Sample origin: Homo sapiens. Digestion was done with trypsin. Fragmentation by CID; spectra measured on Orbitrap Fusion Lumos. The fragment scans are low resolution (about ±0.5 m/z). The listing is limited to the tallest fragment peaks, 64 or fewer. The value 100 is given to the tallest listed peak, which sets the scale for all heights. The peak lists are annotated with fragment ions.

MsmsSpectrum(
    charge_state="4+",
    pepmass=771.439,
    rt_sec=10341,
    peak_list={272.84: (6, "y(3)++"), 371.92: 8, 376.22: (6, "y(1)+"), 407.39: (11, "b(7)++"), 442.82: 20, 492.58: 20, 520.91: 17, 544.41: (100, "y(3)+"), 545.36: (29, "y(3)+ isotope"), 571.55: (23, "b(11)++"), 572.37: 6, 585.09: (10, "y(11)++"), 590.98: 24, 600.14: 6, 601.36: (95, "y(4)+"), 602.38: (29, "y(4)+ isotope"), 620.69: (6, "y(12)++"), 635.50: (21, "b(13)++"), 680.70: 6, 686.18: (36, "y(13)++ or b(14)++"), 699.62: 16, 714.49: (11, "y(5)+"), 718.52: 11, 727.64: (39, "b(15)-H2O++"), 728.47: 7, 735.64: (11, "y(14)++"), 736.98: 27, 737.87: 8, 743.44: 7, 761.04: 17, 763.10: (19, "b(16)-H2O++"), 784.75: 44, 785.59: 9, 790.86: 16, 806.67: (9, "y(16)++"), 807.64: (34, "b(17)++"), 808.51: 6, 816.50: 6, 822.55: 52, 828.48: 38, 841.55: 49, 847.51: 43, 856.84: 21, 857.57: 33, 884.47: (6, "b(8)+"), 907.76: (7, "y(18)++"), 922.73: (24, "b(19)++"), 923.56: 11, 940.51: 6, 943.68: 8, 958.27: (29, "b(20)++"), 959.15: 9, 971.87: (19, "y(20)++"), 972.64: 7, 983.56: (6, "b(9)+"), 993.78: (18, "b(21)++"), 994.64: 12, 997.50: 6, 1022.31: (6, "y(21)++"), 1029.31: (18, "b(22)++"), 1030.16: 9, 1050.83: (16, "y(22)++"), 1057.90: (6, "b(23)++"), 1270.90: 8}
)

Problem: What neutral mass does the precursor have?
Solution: Taking the proton mass 1.00728 off the m/z and then multiplying by 4 gives 3081.727 Da.

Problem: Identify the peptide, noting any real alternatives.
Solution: (+229.16)-AAEAVAAAVGTGATTAAVMAAAGIAAIGPAK(+229.16)
How sure: firm

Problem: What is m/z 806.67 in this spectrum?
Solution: The signal at m/z 806.67 is annotated y(16)++: the last 16 residues (AAVMAAAGIAAIGPAK), charge 2+.